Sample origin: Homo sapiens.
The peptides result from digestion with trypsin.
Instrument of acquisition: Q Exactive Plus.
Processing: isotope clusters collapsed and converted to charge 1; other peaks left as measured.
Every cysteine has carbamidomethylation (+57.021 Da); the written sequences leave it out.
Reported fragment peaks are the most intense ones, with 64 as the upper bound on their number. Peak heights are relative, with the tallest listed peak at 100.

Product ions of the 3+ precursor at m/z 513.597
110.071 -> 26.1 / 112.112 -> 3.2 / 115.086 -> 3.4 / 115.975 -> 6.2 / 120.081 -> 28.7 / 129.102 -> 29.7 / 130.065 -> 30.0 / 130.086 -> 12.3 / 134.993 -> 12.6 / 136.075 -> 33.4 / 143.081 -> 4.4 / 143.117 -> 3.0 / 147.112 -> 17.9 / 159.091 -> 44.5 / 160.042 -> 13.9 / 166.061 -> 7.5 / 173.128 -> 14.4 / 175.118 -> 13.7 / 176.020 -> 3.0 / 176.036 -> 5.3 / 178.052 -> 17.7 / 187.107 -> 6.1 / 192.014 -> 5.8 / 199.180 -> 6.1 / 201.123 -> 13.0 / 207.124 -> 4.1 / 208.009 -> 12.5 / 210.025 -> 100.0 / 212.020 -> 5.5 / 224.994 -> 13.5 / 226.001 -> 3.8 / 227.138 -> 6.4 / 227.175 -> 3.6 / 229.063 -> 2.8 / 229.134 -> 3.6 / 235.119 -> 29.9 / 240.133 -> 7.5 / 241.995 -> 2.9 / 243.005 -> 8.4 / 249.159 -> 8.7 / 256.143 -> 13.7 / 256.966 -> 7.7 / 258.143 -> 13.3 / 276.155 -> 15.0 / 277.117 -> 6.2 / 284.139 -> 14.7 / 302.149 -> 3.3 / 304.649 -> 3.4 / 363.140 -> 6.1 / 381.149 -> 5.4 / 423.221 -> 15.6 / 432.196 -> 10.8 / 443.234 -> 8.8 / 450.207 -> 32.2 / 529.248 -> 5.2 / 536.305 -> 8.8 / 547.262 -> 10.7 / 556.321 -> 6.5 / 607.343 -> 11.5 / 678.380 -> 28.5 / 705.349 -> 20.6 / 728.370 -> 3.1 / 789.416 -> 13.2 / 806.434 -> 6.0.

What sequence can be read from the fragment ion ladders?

The 3+ precursor ion, m/z 513.597, has neutral mass 1537.769 Da.

y series read C-terminus first; origin at water plus a proton (19.018):
y1 147.112: +128.094 = K
y2 276.155: +129.043 = E
y3 423.221: +147.066 = F
y4 536.305: +113.084 = L/I
y5 607.343: +71.038 = A
y6 678.380: +71.037 = A
y7 806.434: +128.054 = Q
From the last y ion to the whole peptide (MH+): 732.34 = an unread stretch

The b ions, taken from the N-terminus, build up from a proton (1.007):
b2 235.119: +234.112 = maybe A + Y, or F + S, or H + P; order not shown
b4 450.207: +215.088 = maybe N + T, or Q + S; order not shown
b5 547.262: +97.055 = P

b 547.262 plus y 806.434 differs from the neutral mass plus two protons by 186.09 = W

Together the steps give [234.112 Da][215.088 Da]PWQAALFEK, with each open stretch written as its mass. Any L could be I.

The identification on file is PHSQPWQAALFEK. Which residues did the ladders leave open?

- PH: calculated 234.112, observed 234.112
- SQ: calculated 215.091, observed 215.088
The whole peptide comes to 1537.768 Da, against 1537.769 measured.

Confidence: 99%
Explained peaks:
147.112 → y1
276.155 → y2
423.221 → y3
536.305 → y4
607.343 → y5
678.380 → y6
806.434 → y7
235.119 → b2
450.207 → b4
547.262 → b5
129.102 → y1-H2O
130.086 → y1-NH3
258.143 → y2-H2O
789.416 → y7-NH3
432.196 → b4-H2O
529.248 → b5-H2O
207.124 → a2
110.071 → imm. H
120.081 → imm. F
159.091 → imm. W